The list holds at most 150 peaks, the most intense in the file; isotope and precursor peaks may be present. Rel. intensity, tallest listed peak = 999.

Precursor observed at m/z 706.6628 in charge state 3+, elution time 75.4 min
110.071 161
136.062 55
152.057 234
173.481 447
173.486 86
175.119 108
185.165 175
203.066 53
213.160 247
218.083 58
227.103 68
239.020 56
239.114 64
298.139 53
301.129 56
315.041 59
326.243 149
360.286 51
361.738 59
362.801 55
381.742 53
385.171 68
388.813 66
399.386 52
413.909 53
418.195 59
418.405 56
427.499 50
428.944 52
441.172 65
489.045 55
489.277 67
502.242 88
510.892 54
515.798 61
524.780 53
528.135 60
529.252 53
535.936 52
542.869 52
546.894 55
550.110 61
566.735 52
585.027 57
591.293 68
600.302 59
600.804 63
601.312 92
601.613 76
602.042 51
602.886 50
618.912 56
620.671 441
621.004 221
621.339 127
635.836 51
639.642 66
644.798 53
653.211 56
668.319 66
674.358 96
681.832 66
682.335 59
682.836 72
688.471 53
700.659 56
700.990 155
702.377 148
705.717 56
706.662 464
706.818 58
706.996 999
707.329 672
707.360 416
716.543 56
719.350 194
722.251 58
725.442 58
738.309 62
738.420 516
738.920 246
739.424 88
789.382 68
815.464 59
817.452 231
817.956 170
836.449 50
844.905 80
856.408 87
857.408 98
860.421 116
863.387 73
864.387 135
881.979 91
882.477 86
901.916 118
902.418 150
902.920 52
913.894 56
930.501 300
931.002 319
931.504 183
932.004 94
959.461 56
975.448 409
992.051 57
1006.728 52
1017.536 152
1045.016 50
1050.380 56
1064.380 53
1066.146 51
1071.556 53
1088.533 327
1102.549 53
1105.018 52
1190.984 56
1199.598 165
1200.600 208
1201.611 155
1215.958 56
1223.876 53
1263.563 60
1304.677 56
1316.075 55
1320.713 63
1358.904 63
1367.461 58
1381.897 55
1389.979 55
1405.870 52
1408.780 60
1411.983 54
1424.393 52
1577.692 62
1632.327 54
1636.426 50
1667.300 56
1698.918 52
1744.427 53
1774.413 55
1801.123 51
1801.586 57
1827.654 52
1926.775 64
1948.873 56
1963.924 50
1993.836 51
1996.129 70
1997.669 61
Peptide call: DSIDSTHYPVFHQMEGVR
Certainty: very likely, 90%
Next best: -
Elemental formula: C92H136N26O30S
Calculated mass: 2116.9636 Da
Precursor error: +1.4 ppm
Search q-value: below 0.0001
Protein: phenylalanine--tRNA ligase (CHLRE_02g079600v5, A0A2K3E0H7)
Protein's organism: Chlamydomonas reinhardtii
Neutral mass: 2116.967 Da
Residues the ladder does not order: D4-H7, M14-V17
Peak labels: 110.07 [H immonium], 175.12 [y1], 203.07 [b2], 298.14 [b3-H2O], 502.24 [y8^2], 591.29 [y5], 600.30 [y10^2], 600.80 [y10^2 isotope], 601.61 [y15^3], 668.32 [y17^3], 681.83 [y11^2], 682.34 [y11^2 isotope], 682.84 [y11^2 2nd isotope], 700.66 [p-H2O^3], 700.99 [p-NH3^3], 706.66 [p^3], 707.00 [p^3 isotope], 707.33 [p^3 2nd isotope], 719.35 [y6], 738.31 [b7-H2O], 856.41 [y7], 901.92 [y15^2], 902.42 [y15^2 isotope], 902.92 [y15^2 2nd isotope], 913.89 [b16-H2O^2], 1102.55 [y9], 1199.60 [y10], 1200.60 [y10 isotope], 1201.61 [y10 2nd isotope]

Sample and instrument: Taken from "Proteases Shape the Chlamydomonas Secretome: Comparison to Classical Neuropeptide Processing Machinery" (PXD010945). The sample material stems from Chlamydomonas reinhardtii. Soluble mating secretome separated by SDS-PAGE, gel slices in-gel digested with trypsin; nanoUPLC C18 reversed-phase, 3-35% acetonitrile gradient, Orbitrap Fusion DDA; Mascot search. Conditions of this sample: material: soluble secretome of mating gametes; extract: SDS-PAGE gel slice, tryptic digest. The proteins had been digested by trypsin. These are HCD spectra acquired on Orbitrap Fusion.